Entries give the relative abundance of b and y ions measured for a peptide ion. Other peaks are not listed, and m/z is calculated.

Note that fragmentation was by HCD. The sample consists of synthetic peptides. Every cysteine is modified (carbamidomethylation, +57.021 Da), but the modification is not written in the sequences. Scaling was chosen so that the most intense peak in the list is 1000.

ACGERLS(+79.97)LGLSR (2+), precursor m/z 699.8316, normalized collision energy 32
175.119 [1000] = y1
232.075 [250] = b2
262.151 [260] = y2
375.235 [120] = y3
432.257 [320] = y4
545.341 [610] = y5
574.240 [270] = b5
584.298 [220] = y10²⁺
687.324 [270] = b6
712.339 [240] = y6
1137.512 [150] = b10

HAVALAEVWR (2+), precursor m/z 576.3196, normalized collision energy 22
175.119 [40] = y1
209.103 [1000] = b2
308.172 [410] = b3
379.209 [150] = b4
460.267 [50] = y3
492.293 [150] = b5
563.330 [70] = b6
589.309 [70] = y4
660.346 [190] = y5
692.373 [60] = b7
773.430 [160] = y6
791.441 [50] = b8
844.468 [570] = y7
943.536 [900] = y8
977.520 [20] = b9
1014.573 [330] = y9

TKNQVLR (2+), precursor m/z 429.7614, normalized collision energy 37
175.119 [320] = y1
230.150 [90] = b2
288.203 [100] = y2
344.193 [10] = b3
379.238 [50] = y6²⁺
387.271 [100] = y3
515.330 [200] = y4
629.373 [1000] = y5
757.468 [30] = y6

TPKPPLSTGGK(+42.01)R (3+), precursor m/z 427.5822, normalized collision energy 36
175.119 [240] = y1
199.108 [60] = b2
201.627 [40] = y3²⁺
212.631 [40] = b4²⁺
230.137 [20] = y4²⁺
261.158 [150] = b5²⁺
280.661 [40] = y5²⁺
327.203 [170] = b3
345.224 [50] = y2
402.246 [210] = y3
424.255 [560] = b4
429.246 [10] = y8²⁺
459.267 [1000] = y4
468.761 [50] = b10²⁺
477.772 [150] = y9²⁺
521.308 [20] = b5
560.315 [470] = y5
634.392 [70] = b6
647.347 [630] = y6
721.424 [20] = b7
760.431 [50] = y7
857.484 [90] = y8
954.537 [50] = y9

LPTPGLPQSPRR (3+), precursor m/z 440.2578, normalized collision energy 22
211.144 [90] = b2
312.192 [90] = b3
370.712 [30] = y6²⁺
427.254 [20] = y7²⁺
455.764 [70] = y8²⁺
504.291 [1000] = y9²⁺
554.815 [420] = y10²⁺
603.341 [210] = y11²⁺

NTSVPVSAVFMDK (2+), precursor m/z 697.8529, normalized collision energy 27
216.098 [230] = b2
303.130 [40] = b3
402.198 [30] = b4
497.257 [90] = y9²⁺
540.249 [40] = y4
639.317 [20] = y5
710.354 [10] = y6
797.386 [50] = y7
896.455 [20] = y8
993.507 [1000] = y9
1092.576 [70] = y10
1179.608 [130] = y11

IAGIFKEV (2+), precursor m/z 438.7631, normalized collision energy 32
118.086 [170] = y1
185.128 [920] = b2
242.150 [950] = b3
247.129 [40] = y2
355.234 [40] = b4
375.224 [1000] = y3
502.302 [20] = b5
522.292 [690] = y4
635.376 [80] = y5
692.398 [570] = y6
759.440 [50] = b7
763.435 [680] = y7

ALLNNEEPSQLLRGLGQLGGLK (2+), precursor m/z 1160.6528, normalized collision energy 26
147.113 [40] = y1
185.128 [80] = b2
260.197 [30] = y2
298.213 [40] = b3
317.218 [120] = y3
374.240 [410] = y4
412.255 [70] = b4
487.324 [230] = y5
526.298 [100] = b5
615.382 [60] = y6
655.341 [200] = b6
672.404 [320] = y7
768.965 [240] = y15²⁺
784.384 [290] = b7
785.488 [70] = y8
833.486 [220] = y16²⁺
842.509 [270] = y9
898.007 [130] = y17²⁺
917.495 [50] = b17²⁺
955.029 [280] = y18²⁺
974.037 [50] = b18²⁺
998.611 [210] = y10
1002.547 [30] = b19²⁺
1012.050 [380] = y19²⁺
1031.058 [120] = b20²⁺
1068.592 [490] = y20²⁺
1087.600 [260] = b21²⁺
1111.695 [140] = y11
1125.134 [90] = y21²⁺
1209.611 [70] = b11
1224.779 [120] = y12
1322.695 [40] = b12
1352.837 [80] = y13
1478.796 [190] = b13
1536.922 [1000] = y15
1648.902 [250] = b15
1665.965 [230] = y16
1705.923 [40] = b16
1795.007 [70] = y17
1833.982 [120] = b17
1947.066 [110] = b18